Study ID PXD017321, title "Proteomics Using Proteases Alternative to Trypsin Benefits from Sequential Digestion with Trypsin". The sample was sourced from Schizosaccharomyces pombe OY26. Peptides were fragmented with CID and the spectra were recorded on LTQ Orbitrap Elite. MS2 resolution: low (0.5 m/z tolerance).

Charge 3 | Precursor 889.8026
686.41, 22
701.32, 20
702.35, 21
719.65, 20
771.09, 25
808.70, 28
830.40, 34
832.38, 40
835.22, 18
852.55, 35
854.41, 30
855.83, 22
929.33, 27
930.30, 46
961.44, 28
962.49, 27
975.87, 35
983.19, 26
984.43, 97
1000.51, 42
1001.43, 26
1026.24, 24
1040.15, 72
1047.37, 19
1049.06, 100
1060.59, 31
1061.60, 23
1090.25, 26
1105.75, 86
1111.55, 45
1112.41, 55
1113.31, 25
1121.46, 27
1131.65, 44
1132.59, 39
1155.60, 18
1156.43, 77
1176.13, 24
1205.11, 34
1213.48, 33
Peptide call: DELTLEGIKQFYVAVEKEEWKL (99%)
Elemental formula: C124H191N27O38 | Matched intensity: 37% | Backbone bonds with an ion: 11 of 21 | Protein match: ATP-dependent RNA helicase eIF4A (tif1, P47943) | Residues: 225-246 | Organism: Schizosaccharomyces pombe | Precursor neutral mass: 2666.386 Da | Order not shown by the fragments: D1-E2, T4-E6, G7-K9, Q10-Y12, K17-E18, W20-L22
Peak annotations:
686.41, 22 <y5-H2O>
701.32, 20 <b6>
702.35, 21 <?>
719.65, 20 <b12^2>
771.09, 25 <y12^2 or y19^3>
808.70, 28 <y20^3>
830.40, 34 <?>
832.38, 40 <y6>
835.22, 18 <y13^2>
852.55, 35 <?>
854.41, 30 <b15^2>
855.83, 22 <?>
929.33, 27 <?>
930.30, 46 <?>
961.44, 28 <y7>
962.49, 27 <?>
975.87, 35 <?>
983.19, 26 <?>
984.43, 97 <y16^2>
1000.51, 42 <?>
1001.43, 26 <?>
1026.24, 24 <?>
1040.15, 72 <?>
1047.37, 19 <b18^2>
1049.06, 100 <?>
1060.59, 31 <y8>
1061.60, 23 <y8 iso1>
1090.25, 26 <?>
1105.75, 86 <?>
1111.55, 45 <b19^2>
1112.41, 55 <?>
1113.31, 25 <?>
1121.46, 27 <?>
1131.65, 44 <y9>
1132.59, 39 <y9 iso1>
1155.60, 18 <y19^2>
1156.43, 77 <?>
1176.13, 24 <?>
1205.11, 34 <?>
1213.48, 33 <?>